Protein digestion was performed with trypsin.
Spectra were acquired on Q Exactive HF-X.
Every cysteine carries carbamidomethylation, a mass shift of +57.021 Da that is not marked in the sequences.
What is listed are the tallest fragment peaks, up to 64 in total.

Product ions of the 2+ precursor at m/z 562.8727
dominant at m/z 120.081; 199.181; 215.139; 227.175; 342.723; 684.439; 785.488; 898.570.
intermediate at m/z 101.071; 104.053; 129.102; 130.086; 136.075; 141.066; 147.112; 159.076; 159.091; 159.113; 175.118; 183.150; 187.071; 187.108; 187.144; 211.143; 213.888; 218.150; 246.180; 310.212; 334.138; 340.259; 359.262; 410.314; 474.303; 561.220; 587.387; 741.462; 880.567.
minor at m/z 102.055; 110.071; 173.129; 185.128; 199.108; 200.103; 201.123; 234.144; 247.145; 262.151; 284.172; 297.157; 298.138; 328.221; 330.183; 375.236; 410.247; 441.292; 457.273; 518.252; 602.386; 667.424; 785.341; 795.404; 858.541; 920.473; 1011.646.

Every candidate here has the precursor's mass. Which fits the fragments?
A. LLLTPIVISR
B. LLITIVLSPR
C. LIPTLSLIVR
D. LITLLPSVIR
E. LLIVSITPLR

Answer: A

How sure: 0.99
Fragment assignments: int IS-28 at 173.13 | y1 at 175.12 | int PI-28 at 183.15 | int LT-28 at 187.14 | int TP at 199.11 | a2 at 199.18 | int IS at 201.12 | int PI at 211.14 | int LT at 215.14 | b2 at 227.18 | y2 at 262.15 | int PIV at 310.21 | int LLT at 328.22 | b3 at 340.26 | y6^2 at 342.72 | y3 at 375.24 | y4-17 at 457.27 | y4 at 474.30 | y5 at 587.39 | y6 at 684.44 | y7 at 785.49 | y8-18 at 880.57 | y8 at 898.57 | y9 at 1011.65